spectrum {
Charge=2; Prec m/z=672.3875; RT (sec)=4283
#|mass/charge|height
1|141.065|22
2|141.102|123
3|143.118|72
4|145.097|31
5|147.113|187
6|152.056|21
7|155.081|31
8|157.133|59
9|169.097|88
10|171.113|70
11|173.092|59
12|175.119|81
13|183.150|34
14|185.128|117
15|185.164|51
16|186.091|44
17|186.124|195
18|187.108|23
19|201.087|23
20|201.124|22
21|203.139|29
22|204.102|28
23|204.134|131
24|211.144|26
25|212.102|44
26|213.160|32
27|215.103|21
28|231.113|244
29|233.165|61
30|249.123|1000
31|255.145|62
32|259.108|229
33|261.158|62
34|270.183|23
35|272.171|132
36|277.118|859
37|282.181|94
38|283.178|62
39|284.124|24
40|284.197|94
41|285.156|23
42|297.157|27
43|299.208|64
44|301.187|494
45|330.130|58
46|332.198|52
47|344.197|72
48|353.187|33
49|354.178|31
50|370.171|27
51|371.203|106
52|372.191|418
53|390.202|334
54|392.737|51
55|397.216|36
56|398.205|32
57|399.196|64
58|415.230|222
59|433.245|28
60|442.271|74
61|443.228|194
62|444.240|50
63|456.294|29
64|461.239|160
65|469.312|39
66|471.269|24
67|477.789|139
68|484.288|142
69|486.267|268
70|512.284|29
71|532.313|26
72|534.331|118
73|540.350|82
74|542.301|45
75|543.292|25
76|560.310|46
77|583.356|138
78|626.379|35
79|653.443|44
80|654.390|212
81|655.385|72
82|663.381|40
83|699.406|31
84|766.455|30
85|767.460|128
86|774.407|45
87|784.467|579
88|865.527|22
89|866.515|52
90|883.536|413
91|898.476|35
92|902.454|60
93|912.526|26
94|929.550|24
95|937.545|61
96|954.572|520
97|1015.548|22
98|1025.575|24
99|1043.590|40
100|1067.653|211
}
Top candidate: EFLAVLK[Carbamidomethyl]ANPGK
Conf.: more likely than not
Observed mass: 1342.760 Da
Peak assignments: 143.118 -> internal AV-CO, 147.113 -> y1, 155.081 -> internal PG, 157.133 -> internal LA-CO, 171.113 -> internal AV, 185.128 -> internal LA, 185.164 -> internal VL-CO, 186.124 -> y2-H2O, 187.108 -> y2-NH3, 204.134 -> y2, 212.102 -> internal NP, 213.160 -> internal VL, 233.165 -> internal FL-CO, 249.123 -> a2, 259.108 -> b2-H2O, 261.158 -> internal FL, 277.118 -> b2, 283.178 -> y3-H2O, 284.197 -> internal LAV, 299.208 -> internal LK[Carbamidomethyl], 301.187 -> y3, 332.198 -> internal FLA, 371.203 -> internal K[Carbamidomethyl]AN, 372.191 -> b3-H2O, 390.202 -> b3, 392.737 -> y7++, 397.216 -> y4-H2O, 398.205 -> y4-NH3, 415.230 -> y4, 433.245 -> a4, 442.271 -> y8++, 443.228 -> b4-H2O, 461.239 -> b4, 469.312 -> internal AVLK[Carbamidomethyl], 477.789 -> y9++, 484.288 -> internal LK[Carbamidomethyl]AN, 486.267 -> y5, 532.313 -> a5, 534.331 -> y10++, 542.301 -> b5-H2O, 560.310 -> b5, 655.385 -> b6-H2O, 663.381 -> precursor-H2O++, 784.467 -> y7, 866.515 -> y8-NH3, 883.536 -> y8, 912.526 -> b8-NH3, 929.550 -> b8, 937.545 -> y9-NH3, 954.572 -> y9, 1025.575 -> b9-H2O, 1043.590 -> b9, 1067.653 -> y10

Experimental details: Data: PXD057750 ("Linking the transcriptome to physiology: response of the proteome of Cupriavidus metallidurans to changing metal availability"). The sample was taken from Cupriavidus metallidurans CH34. Sample details: medium: Tris-buffered mineral salt medium with sodium gluconate. Enzyme: trypsin. Run on Orbitrap Exploris 480, fragmented with HCD.